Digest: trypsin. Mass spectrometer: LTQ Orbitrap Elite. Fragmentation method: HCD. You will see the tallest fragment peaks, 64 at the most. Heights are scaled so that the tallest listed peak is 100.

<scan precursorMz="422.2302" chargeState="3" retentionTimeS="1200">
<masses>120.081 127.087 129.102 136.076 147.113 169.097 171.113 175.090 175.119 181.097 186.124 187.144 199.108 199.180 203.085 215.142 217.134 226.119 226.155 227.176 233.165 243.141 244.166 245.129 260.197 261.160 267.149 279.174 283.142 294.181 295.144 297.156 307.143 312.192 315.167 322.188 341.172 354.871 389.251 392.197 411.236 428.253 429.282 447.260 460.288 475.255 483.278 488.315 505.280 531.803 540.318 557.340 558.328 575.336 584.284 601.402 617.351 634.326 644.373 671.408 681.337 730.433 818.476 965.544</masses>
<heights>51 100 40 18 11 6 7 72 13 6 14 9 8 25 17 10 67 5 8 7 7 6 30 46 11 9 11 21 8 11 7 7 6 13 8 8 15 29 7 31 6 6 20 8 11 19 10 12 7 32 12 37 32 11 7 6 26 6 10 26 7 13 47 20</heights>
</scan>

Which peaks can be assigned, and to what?
- 147.113: y1 +K
- 244.166: y2 +P
- 429.282: y4 +GK
- 215.142: y4++
- 558.328: y5 +E
- 671.408: y6 +L
- 818.476: y7 +F
- 965.544: y8 +F
- 483.278: y8++
- 531.803: y9++ +P
- 354.871: y9+++
- 203.085: b2 +AM
- 129.102: y1-H2O
- 226.155: y2-H2O
- 540.318: y5-H2O
- 175.090: a2
- 297.156: int EGK-H2O
- 315.167: int EGK
- 392.197: int PFF
- 428.253: int LEGK
- 505.280: int PFFL
- 634.326: int PFFLE
- 120.081: F immonium

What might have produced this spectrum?
AMPFFLEGKPK (0.99)